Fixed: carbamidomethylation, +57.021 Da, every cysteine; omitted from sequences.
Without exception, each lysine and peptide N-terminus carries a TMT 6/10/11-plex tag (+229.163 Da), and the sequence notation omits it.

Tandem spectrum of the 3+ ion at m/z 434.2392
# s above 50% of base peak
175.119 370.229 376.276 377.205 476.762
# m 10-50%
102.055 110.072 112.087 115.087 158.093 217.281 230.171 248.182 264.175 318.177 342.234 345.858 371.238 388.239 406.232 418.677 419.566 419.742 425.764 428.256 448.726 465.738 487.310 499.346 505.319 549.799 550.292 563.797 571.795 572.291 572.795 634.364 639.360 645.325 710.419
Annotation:
102.055	imm E
112.087	imm R-17
158.093	y1-17
175.119	y1
230.171	tag ion
264.175	y4^2+
370.229	b2-18
371.238	y3
388.239	b2
448.726	y7-17^2+
465.738	b6^2+
563.797	b8^2+
639.360	y5-17
645.325	b4
Top hit: GTPCERPVR
How sure: 99%
Modifications: only the fixed ones | Precursor error: +2.9 ppm | Matched intensity: 39% | Backbone bonds with an ion: 5 of 8 | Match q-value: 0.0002 | From protein: Choline-phosphate cytidylyltransferase A (Pcyt1a, P19836) | Protein positions: 70-78

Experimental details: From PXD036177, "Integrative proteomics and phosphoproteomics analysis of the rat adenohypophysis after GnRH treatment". The sample was prepared from Rattus norvegicus. Experimental condition: material: adenohypophysis; multiplexed conditions: negative control and GnRH (gonadorelin) treated. The peptides come from proteins digested with trypsin. Instrument and fragmentation method: Q Exactive HF, HCD.